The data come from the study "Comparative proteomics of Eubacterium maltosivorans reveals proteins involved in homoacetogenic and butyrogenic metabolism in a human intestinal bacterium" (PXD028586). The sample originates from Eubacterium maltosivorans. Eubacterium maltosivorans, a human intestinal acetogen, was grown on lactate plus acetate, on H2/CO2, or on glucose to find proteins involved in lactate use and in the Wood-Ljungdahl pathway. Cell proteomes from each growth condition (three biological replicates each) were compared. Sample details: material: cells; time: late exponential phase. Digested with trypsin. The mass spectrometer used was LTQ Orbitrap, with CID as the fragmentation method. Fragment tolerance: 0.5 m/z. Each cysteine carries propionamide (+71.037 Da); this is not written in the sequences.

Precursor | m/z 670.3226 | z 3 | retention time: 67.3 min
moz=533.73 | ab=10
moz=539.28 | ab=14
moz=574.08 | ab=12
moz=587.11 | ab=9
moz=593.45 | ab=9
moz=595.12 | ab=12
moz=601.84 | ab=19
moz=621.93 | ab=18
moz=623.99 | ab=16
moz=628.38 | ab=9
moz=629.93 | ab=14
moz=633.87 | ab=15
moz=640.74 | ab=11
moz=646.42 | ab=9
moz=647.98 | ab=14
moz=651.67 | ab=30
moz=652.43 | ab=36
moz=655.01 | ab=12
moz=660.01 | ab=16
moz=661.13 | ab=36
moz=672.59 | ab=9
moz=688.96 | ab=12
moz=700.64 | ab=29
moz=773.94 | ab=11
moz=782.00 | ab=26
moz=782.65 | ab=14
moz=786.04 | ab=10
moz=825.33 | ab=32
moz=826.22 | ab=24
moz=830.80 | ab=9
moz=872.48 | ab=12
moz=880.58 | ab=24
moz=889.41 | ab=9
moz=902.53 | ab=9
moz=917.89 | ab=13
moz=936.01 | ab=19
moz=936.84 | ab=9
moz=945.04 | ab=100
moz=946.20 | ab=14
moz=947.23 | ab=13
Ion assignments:
y8 872.48
y11^2+ +NAD 587.11
y13^2+ +NI 700.64
y14^2+ +Y 782.00
y15^2+ +S 825.33
y16^2+ +Q 889.41
y17^2+ +G 917.89
Peptide call: CGQSYNINADHVAYAIAK
Match confidence: probable, 90%
PTMs: only the fixed ones
Formula: C87H133N25O28S
Share of listed intensity explained: 18%
Bond coverage: 7 of 17
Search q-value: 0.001
Source protein: Acetylglutamate kinase (argB, A0A4P9C716)
Protein positions: 183-200
Observed mass: 2007.946 Da